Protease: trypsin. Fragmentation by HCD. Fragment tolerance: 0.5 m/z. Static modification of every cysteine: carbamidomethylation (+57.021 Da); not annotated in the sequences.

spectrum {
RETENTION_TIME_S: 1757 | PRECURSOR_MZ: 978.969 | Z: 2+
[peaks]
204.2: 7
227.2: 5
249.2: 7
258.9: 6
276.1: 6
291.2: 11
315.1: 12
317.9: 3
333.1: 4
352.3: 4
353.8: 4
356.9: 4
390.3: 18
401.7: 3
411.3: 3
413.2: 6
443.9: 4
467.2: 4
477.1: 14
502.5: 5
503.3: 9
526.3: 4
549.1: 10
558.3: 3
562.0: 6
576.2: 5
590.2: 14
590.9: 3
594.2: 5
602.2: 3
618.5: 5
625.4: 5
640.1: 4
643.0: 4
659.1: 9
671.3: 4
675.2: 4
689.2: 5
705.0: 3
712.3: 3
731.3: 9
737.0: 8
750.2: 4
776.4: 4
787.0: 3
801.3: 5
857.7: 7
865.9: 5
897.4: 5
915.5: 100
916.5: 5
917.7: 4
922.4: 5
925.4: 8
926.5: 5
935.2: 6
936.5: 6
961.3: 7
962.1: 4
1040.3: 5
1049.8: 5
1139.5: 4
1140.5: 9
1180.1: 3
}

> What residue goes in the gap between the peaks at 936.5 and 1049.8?
The residue matching the gap of 113.3 is leucine or isoleucine (L/I), residue mass 113.1.

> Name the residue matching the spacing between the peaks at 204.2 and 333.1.
It works out to 128.9, which fits glutamate (E) (residue mass 129.0).

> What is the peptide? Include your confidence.
#1 IIEEHQGEIMVESEEGK (99%)

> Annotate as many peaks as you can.
m/z 204.2: y2
m/z 227.2: b2
m/z 315.1: y3-H2O
m/z 333.1: y3
m/z 467.2: b4-H2O
m/z 549.1: y5
m/z 936.5: b8
m/z 1049.8: b9

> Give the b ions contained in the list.
b2, b8 and b9.